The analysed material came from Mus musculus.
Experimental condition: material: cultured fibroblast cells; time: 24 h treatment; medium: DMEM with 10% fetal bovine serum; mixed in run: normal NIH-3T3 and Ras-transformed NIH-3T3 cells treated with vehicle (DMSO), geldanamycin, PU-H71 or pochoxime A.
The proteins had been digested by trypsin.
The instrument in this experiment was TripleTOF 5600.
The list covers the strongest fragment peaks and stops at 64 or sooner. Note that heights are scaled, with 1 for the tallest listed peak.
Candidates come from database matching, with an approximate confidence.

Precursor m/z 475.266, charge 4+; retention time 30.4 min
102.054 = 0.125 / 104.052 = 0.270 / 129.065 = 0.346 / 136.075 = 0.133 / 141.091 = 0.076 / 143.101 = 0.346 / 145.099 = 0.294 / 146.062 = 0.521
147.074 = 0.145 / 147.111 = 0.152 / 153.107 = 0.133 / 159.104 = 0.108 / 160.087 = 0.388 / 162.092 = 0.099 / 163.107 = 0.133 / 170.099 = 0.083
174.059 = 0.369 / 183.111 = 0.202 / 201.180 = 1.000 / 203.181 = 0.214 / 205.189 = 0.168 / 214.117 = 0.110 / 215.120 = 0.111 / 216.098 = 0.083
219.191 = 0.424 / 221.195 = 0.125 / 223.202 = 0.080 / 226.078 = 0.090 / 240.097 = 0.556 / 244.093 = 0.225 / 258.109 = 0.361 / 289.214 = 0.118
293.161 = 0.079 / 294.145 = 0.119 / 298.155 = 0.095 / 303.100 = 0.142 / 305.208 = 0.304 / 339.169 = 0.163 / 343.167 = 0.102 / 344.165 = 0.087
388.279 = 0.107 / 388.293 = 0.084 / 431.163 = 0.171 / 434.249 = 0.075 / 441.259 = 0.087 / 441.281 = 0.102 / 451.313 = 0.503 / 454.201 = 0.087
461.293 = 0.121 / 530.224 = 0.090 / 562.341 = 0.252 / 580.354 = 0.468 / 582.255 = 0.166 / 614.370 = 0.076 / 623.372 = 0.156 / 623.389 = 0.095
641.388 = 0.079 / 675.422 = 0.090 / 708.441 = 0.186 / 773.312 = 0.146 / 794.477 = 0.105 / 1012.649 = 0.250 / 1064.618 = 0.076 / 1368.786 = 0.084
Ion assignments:
- 102.05: immonium E
- 104.05: immonium M
- 146.06: a1
- 174.06: b1
- 303.10: b2
- 305.21: whole tag
- 431.16: b3
- 451.31: y1
- 530.22: b4
- 562.34: y2-H2O
- 580.35: y2
- 773.31: b6
- 1012.65: y3
Sequence: [Acetyl]-MEQVNELK[iTRAQ8plex]EK[iTRAQ8plex] - almost certain
PTMs: acetylation on the N-terminus, an iTRAQ 8-plex tag on K8 and an iTRAQ 8-plex tag on K10 | Elemental formula: C68[13C]14H140N20[15N]2O26S | Share of listed intensity explained: 29% | Bonds covered: 8 of 9 | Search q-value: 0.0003 | Source protein: Stress-induced-phosphoprotein 1 (Stip1, Q60864) | Position in protein: 1-10